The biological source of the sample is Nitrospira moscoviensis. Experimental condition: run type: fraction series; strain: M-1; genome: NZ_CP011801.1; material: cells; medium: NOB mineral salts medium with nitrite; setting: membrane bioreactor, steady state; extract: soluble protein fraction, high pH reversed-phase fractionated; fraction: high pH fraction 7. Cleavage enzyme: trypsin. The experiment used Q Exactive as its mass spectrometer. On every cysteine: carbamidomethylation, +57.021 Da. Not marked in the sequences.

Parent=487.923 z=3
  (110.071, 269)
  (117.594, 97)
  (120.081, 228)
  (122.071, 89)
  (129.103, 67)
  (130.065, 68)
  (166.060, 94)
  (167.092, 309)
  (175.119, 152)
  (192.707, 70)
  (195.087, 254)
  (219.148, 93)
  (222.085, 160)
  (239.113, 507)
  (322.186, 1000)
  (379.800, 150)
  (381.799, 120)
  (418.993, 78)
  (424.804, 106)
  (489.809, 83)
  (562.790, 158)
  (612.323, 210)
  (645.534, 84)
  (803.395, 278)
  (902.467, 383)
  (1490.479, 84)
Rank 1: THVFSTVRPDFR
Probability: 90%
Molecular formula: C66H100N20O18
Calculated mass: 1460.7524 Da
Intensity explained: 49%
Protein match: UDP-2,3-diacylglucosamine pyrophosphatase (NITMOv2_3535, A0A0K2GH48)
Location: 87-98
Neutral mass: 1460.747 Da
Ions assigned:
  (110.071, 269) <H immonium>
  (117.594, 97) <?>
  (120.081, 228) <F immonium>
  (122.071, 89) <?>
  (129.103, 67) <?>
  (130.065, 68) <?>
  (166.060, 94) <?>
  (167.092, 309) <?>
  (175.119, 152) <y1>
  (192.707, 70) <?>
  (195.087, 254) <?>
  (219.148, 93) <?>
  (222.085, 160) <?>
  (239.113, 507) <b2>
  (322.186, 1000) <y2>
  (379.800, 150) <?>
  (381.799, 120) <?>
  (418.993, 78) <?>
  (424.804, 106) <?>
  (489.809, 83) <?>
  (562.790, 158) <y9++>
  (612.323, 210) <y10++>
  (645.534, 84) <?>
  (803.395, 278) <?>
  (902.467, 383) <?>
  (1490.479, 84) <?>